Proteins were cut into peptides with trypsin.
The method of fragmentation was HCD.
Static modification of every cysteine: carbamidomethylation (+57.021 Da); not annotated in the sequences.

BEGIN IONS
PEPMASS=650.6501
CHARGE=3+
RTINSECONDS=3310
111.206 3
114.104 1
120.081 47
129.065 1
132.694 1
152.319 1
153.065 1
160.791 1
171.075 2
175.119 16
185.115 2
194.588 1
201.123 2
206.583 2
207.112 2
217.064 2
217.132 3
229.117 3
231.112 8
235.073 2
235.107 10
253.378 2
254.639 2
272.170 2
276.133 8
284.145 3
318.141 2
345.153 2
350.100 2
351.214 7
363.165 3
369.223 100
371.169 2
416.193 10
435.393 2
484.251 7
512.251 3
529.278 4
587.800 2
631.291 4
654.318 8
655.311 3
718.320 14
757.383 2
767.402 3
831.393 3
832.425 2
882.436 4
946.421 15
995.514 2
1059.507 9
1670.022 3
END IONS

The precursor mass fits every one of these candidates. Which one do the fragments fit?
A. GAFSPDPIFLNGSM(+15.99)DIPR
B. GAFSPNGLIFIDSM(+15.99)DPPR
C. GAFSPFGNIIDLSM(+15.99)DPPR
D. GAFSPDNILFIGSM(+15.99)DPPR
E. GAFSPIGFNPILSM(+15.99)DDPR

GAFSPFGNIIDLSM(+15.99)DPPR (C).

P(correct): 0.99
Interpreted peaks: 369.223 y3; 120.081 immonium F; 175.119 y1; 946.421 y8; 718.320 y6; 235.107 internal-FS; 416.193 internal-PFGN; 1059.507 y9; 276.133 b3; 654.318 y6-CH4SO; 351.214 y3-H2O; 484.251 y4; 631.291 y5; 529.278 internal-PFGNI; 229.117 internal-ID; 363.165 b4; 831.393 y7; 767.402 y7-CH4SO; 272.170 y2; 185.115 y3²⁺; 995.514 y9-CH4SO; 201.123 internal-LS; 235.073 internal-SM(+15.99); 207.112 internal-FS-CO; 345.153 b4-H2O; 217.064 internal-SM(+15.99)-H2O; 350.100 internal-SM(+15.99)D; 129.065 b2